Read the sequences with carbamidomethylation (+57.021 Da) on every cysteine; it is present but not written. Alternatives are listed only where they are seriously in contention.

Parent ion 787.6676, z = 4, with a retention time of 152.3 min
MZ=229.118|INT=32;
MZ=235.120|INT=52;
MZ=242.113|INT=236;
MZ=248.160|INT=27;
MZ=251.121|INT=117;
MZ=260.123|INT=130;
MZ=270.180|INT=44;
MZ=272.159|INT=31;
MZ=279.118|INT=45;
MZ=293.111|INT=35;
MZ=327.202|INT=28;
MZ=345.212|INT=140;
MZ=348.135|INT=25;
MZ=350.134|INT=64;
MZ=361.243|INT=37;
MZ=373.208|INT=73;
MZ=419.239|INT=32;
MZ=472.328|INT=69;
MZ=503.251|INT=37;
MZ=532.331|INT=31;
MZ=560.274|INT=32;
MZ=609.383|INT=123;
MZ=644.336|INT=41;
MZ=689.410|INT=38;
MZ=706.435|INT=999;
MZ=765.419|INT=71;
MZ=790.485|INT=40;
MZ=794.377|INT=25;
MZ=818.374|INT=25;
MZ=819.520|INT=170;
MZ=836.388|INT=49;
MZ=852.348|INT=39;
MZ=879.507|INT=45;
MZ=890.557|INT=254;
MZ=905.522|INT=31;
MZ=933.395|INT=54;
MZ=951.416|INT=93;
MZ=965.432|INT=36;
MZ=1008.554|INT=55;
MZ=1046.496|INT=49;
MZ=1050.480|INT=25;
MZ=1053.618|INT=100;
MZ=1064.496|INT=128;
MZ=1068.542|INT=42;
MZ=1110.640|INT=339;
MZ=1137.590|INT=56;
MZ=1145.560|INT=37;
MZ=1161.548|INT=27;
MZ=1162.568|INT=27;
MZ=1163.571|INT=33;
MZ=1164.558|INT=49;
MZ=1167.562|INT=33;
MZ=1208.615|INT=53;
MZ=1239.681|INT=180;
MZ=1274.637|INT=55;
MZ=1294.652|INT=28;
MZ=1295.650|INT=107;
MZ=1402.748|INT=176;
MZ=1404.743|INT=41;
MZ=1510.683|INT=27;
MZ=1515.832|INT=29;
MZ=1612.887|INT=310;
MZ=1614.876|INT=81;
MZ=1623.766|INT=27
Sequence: no confident match
Neutral mass: 3146.641 Da

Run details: The sample comes from Schistosoma mansoni. The peptides come from proteins digested with trypsin.